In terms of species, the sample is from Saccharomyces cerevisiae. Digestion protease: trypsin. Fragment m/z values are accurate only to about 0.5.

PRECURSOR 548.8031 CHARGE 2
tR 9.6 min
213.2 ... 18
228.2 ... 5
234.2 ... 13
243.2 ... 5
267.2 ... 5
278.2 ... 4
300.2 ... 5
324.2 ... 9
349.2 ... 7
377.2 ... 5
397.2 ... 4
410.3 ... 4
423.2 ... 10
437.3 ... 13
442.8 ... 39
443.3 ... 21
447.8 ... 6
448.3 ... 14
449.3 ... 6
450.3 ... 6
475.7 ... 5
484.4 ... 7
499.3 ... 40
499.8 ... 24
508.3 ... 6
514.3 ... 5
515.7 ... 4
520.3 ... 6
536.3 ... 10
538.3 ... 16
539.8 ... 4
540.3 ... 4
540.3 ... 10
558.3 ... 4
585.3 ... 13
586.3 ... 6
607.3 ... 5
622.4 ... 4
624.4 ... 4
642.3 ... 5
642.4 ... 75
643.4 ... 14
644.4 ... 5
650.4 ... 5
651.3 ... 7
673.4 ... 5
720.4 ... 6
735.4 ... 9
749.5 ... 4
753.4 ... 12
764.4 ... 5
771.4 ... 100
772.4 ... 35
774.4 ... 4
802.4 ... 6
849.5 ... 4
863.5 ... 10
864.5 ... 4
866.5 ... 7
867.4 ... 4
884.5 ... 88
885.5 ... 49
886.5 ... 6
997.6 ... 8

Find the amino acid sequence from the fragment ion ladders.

The precursor is at m/z 548.8031, its charge is 2+, and its neutral mass is 1095.592 Da.

y ladder, starting at 19.018 for water plus a proton, read from the C-terminus:
y2 234.2: +215.2 = possibly K/Q + S, or N + T (order not shown)
y3 349.2: +115.0 = D
y4 448.3: +99.1 = V
y5 585.3: +137.0 = H
y6 642.4: +57.1 = G
y7 771.4: +129.0 = E
y8 884.5: +113.1 = L/I
y9 997.6: +113.1 = L/I
Mass difference, last y ion to MH+: 99.0 = V

Take a proton (1.007) as the start and read the b series from the N-terminus:
b2 213.2: +212.2 = possibly D + P, or L/I + V (order not shown)
b? 863.5: +650.3 = a gap, left open
Step from the final b ion to the whole peptide (MH+ - H2O): 215.1 = possibly K/Q + S, or N + T (order not shown)

From these steps alone: VLLEGHVD[gap 215.2]. Any L could be I.

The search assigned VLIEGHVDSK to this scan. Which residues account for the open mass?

215.2 = SK (calculated 215.127)
Its calculated mass is 1095.592 Da, and the precursor gives 1095.592.

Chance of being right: 99%
Assignments:
  771.4 y7
  884.5 y8
  642.4 y6
  885.5 y8 13C
  499.3 y9²⁺
  442.8 y8²⁺
  772.4 y7 13C
  213.2 b2
  643.4 y6 13C
  448.3 y4
  437.3 b4-H2O
  234.2 y2
  585.3 y5
  753.4 y7-H2O
  863.5 b8
  997.6 y9
  866.5 y8-H2O
  484.4 a5
  349.2 y3
  586.3 y5 13C
  449.3 y4 13C
  864.5 b8 13C
  624.4 y6-H2O
  539.8 p-H2O²⁺